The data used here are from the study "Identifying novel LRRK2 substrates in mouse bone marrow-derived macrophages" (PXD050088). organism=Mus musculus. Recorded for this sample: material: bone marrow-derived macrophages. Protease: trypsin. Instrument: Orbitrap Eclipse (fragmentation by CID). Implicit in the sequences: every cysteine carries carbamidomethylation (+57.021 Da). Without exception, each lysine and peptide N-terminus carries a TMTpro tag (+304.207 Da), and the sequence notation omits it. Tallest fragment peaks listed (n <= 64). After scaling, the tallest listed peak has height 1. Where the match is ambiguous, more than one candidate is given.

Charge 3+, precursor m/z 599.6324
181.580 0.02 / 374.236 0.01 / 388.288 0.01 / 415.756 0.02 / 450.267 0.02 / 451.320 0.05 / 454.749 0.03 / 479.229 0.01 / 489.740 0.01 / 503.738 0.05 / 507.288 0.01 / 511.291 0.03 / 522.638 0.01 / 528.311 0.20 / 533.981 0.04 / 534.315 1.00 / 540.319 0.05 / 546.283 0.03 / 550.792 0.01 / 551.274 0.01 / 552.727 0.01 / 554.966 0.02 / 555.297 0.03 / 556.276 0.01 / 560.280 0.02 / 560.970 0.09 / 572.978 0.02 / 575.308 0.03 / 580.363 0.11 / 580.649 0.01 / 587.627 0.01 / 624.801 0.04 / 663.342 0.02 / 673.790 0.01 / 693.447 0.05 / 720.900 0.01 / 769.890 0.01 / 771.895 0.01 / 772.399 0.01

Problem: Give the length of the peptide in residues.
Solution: Length: 9 residues.

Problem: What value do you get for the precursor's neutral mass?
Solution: 1795.875 Da, found by subtracting 1.00728 from the m/z and multiplying the difference by 3.

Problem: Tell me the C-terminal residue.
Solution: Lysine, i.e. K.

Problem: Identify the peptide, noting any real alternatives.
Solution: S[Phospho]LTNS[Phospho]HLEK (probable)

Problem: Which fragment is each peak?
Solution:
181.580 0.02 ? / 374.236 0.01 ? / 388.288 0.01 ? / 415.756 0.02 y4^2+ / 450.267 0.02 y5-98^2+ / 451.320 0.05 y1 / 454.749 0.03 ? / 479.229 0.01 ? / 489.740 0.01 ? / 503.738 0.05 b6-98^2+ / 507.288 0.01 y6-98^2+ / 511.291 0.03 ? / 522.638 0.01 ? / 528.311 0.20 ? / 533.981 0.04 ? / 534.315 1.00 ? / 540.319 0.05 ? / 546.283 0.03 ? / 550.792 0.01 ? / 551.274 0.01 ? / 552.727 0.01 b6^2+ / 554.966 0.02 ? / 555.297 0.03 ? / 556.276 0.01 y6^2+ / 560.280 0.02 b7-98^2+ / 560.970 0.09 ? / 572.978 0.02 ? / 575.308 0.03 ? / 580.363 0.11 y2 / 580.649 0.01 ? / 587.627 0.01 ? / 624.801 0.04 b8-98^2+ / 663.342 0.02 y8^2+ / 673.790 0.01 b8^2+ / 693.447 0.05 y3 / 720.900 0.01 ? / 769.890 0.01 ? / 771.895 0.01 ? / 772.399 0.01 ?

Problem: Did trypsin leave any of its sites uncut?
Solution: Zero.

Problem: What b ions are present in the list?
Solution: b6 and b8.

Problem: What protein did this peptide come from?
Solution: Sodium-coupled neutral amino acid symporter 1 (Slc38a1, Q8K2P7), residues 52 to 60.